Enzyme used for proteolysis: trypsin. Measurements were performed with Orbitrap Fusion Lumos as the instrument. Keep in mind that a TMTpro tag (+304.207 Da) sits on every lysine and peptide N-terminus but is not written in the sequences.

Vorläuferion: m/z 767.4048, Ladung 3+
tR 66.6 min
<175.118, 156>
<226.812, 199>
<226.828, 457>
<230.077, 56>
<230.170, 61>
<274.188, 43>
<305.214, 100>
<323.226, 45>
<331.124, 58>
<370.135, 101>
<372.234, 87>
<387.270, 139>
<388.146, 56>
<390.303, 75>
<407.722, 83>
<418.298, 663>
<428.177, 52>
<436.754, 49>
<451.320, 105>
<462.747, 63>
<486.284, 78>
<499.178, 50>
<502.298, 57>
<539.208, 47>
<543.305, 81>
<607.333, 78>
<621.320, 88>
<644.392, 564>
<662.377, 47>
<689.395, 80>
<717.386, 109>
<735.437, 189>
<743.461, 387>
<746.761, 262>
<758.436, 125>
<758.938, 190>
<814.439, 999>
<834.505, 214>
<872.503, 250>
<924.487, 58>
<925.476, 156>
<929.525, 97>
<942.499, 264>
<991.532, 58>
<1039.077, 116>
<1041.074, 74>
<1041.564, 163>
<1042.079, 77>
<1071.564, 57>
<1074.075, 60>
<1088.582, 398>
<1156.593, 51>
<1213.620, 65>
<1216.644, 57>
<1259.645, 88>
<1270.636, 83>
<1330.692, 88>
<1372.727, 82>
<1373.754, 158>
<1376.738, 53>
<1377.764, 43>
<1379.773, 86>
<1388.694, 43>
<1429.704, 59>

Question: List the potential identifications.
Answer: LPQ[+0.9840]VEGTGGDVQPSQDLVR (confidence 0.95)

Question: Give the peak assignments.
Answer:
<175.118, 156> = y1
<226.812, 199> = ?
<226.828, 457> = ?
<230.077, 56> = int GGD
<230.170, 61> = ?
<274.188, 43> = y2
<305.214, 100> = whole tag
<323.226, 45> = ?
<331.124, 58> = int SQD
<370.135, 101> = ?
<372.234, 87> = ?
<387.270, 139> = y3
<388.146, 56> = ?
<390.303, 75> = a1
<407.722, 83> = y7++
<418.298, 663> = b1
<428.177, 52> = int PSQD
<436.754, 49> = ?
<451.320, 105> = ?
<462.747, 63> = y8-H2O++
<486.284, 78> = ?
<499.178, 50> = ?
<502.298, 57> = y4
<539.208, 47> = ?
<543.305, 81> = ?
<607.333, 78> = ?
<621.320, 88> = ?
<644.392, 564> = b3
<662.377, 47> = ?
<689.395, 80> = ?
<717.386, 109> = y6
<735.437, 189> = ?
<743.461, 387> = b4
<746.761, 262> = ?
<758.436, 125> = ?
<758.938, 190> = ?
<814.439, 999> = y7
<834.505, 214> = ?
<872.503, 250> = b5
<924.487, 58> = y8-H2O
<925.476, 156> = y8-NH3
<929.525, 97> = b6
<942.499, 264> = y8
<991.532, 58> = ?
<1039.077, 116> = ?
<1041.074, 74> = ?
<1041.564, 163> = y9
<1042.079, 77> = ?
<1071.564, 57> = ?
<1074.075, 60> = ?
<1088.582, 398> = ?
<1156.593, 51> = y10
<1213.620, 65> = y11
<1216.644, 57> = ?
<1259.645, 88> = b10
<1270.636, 83> = y12
<1330.692, 88> = ?
<1372.727, 82> = ?
<1373.754, 158> = ?
<1376.738, 53> = ?
<1377.764, 43> = ?
<1379.773, 86> = ?
<1388.694, 43> = ?
<1429.704, 59> = ?